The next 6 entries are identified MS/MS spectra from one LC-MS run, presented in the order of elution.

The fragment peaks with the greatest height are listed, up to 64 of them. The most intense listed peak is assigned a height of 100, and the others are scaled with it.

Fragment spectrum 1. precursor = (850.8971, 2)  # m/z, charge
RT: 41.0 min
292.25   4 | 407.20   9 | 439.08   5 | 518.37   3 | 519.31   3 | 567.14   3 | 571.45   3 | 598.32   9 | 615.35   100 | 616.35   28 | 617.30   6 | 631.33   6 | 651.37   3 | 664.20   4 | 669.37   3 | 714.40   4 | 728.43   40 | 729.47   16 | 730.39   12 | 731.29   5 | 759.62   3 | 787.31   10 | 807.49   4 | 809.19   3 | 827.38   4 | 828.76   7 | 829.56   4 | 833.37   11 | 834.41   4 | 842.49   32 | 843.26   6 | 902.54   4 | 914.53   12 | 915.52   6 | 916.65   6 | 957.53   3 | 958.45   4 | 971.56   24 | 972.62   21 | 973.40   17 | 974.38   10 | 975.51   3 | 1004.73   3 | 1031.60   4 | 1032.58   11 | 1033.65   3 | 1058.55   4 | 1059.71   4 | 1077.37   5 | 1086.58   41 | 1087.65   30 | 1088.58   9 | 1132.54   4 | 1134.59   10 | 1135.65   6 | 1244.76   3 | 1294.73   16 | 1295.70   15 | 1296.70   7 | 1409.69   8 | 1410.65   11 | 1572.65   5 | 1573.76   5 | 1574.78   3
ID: KYDC(+57.02)YGWLPTQNR
Est. probability: 99%
Next best: none in contention
Formula: C76H109N21O22S
Bond coverage: 9 of 12
Order not shown by the fragments: T10-R13
Ions assigned:
mz,ion
518.37,y4
615.35,y5
728.43,y6
914.53,y7
971.56,y8
1134.59,y9
1294.73,y10
1409.69,y11
1572.65,y12
292.25,b2
407.20,b3
567.14,b4
787.31,b6
1086.58,b8
598.32,y5-NH3
1058.55,a8
616.35,y5 isotope
729.47,y6 isotope
915.52,y7 isotope
1087.65,b8 isotope
1135.65,y9 isotope
1295.70,y10 isotope
1573.76,y12 isotope

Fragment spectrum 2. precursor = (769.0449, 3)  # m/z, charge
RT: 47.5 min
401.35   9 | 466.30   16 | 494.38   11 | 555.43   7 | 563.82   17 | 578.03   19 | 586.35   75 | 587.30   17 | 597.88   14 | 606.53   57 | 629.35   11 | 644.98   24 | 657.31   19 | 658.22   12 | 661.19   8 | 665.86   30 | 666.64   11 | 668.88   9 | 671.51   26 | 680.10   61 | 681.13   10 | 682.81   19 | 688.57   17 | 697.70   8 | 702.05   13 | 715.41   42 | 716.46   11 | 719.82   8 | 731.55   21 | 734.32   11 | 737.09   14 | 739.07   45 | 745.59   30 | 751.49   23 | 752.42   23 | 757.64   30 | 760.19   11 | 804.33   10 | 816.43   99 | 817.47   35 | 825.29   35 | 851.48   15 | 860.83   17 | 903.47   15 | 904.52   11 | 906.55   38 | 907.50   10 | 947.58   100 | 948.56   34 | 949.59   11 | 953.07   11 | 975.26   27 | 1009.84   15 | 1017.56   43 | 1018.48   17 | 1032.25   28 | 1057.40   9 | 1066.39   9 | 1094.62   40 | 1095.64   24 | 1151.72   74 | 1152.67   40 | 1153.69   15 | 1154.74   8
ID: IENHYFVNHGFMTEGQLIR
Est. probability: 99%
Next best: none in contention
Formula: C104H153N29O29S
Bond coverage: 16 of 18
Order not shown by the fragments: I1-E2, G15-Q16
Ions assigned:
mz,ion
401.35,y3
586.35,y5
715.41,y6
816.43,y7
947.58,y8
1094.62,y9
1151.72,y10
644.98,y11++
702.05,y12++
751.49,y13++
825.29,y14++
906.55,y15++
975.26,y16++
1032.25,y17++
494.38,b4
657.31,b5
804.33,b6
903.47,b7
1017.56,b8
578.03,b9++
606.53,b10++
680.10,b11++
745.59,b12++
953.07,b16++
1009.84,b17++
1066.39,b18++
851.48,b14-H2O++
466.30,a4
629.35,a5
587.30,y5 isotope
716.46,y6 isotope
817.47,y7 isotope
904.52,b7 isotope
948.56,y8 isotope
1018.48,b8 isotope
1095.64,y9 isotope
1152.67,y10 isotope

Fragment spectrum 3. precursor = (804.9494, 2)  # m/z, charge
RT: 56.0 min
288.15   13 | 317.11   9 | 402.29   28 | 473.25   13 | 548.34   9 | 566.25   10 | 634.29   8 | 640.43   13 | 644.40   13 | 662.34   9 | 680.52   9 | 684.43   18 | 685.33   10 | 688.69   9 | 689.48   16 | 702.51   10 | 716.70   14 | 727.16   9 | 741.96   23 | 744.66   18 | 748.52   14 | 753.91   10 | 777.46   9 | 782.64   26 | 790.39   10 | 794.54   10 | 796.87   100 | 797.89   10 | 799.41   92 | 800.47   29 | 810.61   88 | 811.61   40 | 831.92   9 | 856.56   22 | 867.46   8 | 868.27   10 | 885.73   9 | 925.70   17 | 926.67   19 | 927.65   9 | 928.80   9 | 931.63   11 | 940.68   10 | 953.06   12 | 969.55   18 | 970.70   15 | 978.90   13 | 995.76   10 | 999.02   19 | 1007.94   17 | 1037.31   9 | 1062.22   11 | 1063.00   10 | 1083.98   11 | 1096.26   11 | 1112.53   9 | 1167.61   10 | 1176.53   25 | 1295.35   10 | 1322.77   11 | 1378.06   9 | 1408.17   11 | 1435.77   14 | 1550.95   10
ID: RGMPLEDVAPAALLR
Est. probability: 90%
Next best: none in contention
Formula: C70H121N21O20S
Bond coverage: 6 of 14
Order not shown by the fragments: G2-P4, L5-E6, V8-A9, P10-L13, L14-R15
Ions assigned:
mz,ion
288.15,y2
640.43,y6
810.61,y8
925.70,y9
1167.61,y11
727.16,y14++
684.43,b6
799.41,b7
969.55,b9
796.87,prec-NH3++
685.33,b6 isotope
800.47,b7 isotope
811.61,y8 isotope

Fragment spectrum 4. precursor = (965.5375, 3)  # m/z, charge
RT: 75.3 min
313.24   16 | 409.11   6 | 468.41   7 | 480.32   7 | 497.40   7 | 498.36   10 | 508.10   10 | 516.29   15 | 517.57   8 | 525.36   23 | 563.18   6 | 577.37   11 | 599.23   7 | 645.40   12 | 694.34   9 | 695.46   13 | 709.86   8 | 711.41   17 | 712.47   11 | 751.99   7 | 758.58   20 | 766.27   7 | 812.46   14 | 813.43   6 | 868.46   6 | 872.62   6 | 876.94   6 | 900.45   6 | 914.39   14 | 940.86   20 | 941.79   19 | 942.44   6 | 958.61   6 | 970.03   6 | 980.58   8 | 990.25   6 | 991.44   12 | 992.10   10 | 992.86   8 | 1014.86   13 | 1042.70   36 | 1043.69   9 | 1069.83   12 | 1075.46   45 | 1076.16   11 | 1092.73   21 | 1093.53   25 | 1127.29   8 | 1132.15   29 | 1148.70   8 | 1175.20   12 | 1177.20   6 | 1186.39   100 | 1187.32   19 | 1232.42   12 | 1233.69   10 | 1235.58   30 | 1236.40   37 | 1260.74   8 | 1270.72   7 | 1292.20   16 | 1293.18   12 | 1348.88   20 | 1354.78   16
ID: AQLLVWTTTPWTLVSNTAVAVRPDVR
Est. probability: 90%
Next best: none in contention
Formula: C132H212N36O37
Bond coverage: 7 of 25
Order not shown by the fragments: A1-L3, P10-V21, R22-R26
Ions assigned:
mz,ion
940.86,y17++
991.44,y18++
1092.73,y20++
1235.58,y22++
1292.20,y23++
313.24,b3
525.36,b5
711.41,b6
1127.29,b21++
468.41,y4-H2O
1093.53,b10-H2O
497.40,a5
812.46,y7 or b7

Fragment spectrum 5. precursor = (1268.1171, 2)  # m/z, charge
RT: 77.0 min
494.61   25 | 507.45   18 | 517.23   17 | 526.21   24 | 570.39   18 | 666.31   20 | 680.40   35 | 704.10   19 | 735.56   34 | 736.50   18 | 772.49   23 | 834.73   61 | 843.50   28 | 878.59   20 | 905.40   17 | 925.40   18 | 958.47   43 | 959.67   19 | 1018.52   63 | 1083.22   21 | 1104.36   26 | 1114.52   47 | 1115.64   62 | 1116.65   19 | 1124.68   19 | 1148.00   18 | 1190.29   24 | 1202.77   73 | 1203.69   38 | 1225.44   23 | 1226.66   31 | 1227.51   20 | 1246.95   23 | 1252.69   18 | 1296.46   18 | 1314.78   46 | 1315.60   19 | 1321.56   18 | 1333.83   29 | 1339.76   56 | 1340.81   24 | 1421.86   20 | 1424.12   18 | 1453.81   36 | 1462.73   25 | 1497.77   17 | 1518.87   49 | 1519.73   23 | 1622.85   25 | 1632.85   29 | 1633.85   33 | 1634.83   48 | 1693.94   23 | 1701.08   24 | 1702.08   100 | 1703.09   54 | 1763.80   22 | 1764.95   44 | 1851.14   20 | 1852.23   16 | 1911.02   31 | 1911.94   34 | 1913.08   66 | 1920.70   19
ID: IPTVTIFMDGFAQGVDYYNQQK
Est. probability: 90%
Next best: none in contention
Formula: C116H171N27O35S
Bond coverage: 9 of 21
Order not shown by the fragments: I1-I6, G10-Q13, G14-V15, N19-K22
Ions assigned:
mz,ion
517.23,y4
680.40,y5
843.50,y6
958.47,y7
1114.52,y9
1632.85,y14
1763.80,y15
1911.02,y16
772.49,b7
1018.52,b9
1421.86,b13
959.67,y7 isotope
1633.85,y14 isotope
1911.94,y16 isotope

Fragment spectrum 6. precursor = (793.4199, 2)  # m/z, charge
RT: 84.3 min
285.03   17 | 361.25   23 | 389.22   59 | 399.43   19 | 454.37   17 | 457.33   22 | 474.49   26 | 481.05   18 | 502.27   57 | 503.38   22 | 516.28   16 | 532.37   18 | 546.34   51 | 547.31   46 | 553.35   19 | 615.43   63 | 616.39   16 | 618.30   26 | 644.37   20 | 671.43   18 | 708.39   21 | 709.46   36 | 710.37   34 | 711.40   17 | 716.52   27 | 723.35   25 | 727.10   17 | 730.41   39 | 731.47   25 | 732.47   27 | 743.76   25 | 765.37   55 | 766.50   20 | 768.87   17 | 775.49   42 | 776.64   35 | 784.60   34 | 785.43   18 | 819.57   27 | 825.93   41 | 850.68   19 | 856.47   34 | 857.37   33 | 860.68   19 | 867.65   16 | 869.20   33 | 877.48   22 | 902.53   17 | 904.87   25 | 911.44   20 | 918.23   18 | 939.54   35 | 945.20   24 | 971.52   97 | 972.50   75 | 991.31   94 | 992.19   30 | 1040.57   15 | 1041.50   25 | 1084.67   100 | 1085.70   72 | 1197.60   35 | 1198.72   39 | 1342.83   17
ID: IAGFLLDFYGNEVK
Est. probability: 90%
Next best: none in contention
Formula: C76H112N16O21
Bond coverage: 6 of 13
Order not shown by the fragments: I1-F4, G10-K14
Ions assigned:
mz,ion
546.34,y5
709.46,y6
856.47,y7
971.52,y8
1084.67,y9
1197.60,y10
389.22,b4
502.27,b5
615.43,b6
730.41,b7
877.48,b8
1040.57,b9
361.25,a4
784.60,prec-H2O++
503.38,b5 isotope
616.39,b6 isotope
972.50,y8 isotope
1085.70,y9 isotope

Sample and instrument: Sample source (organism): Cutibacterium granulosum DSM 20700. Enzyme: trypsin. These are CID spectra acquired on Orbitrap Fusion Lumos. Fragments were measured at unit resolution, so match them within 0.5 m/z.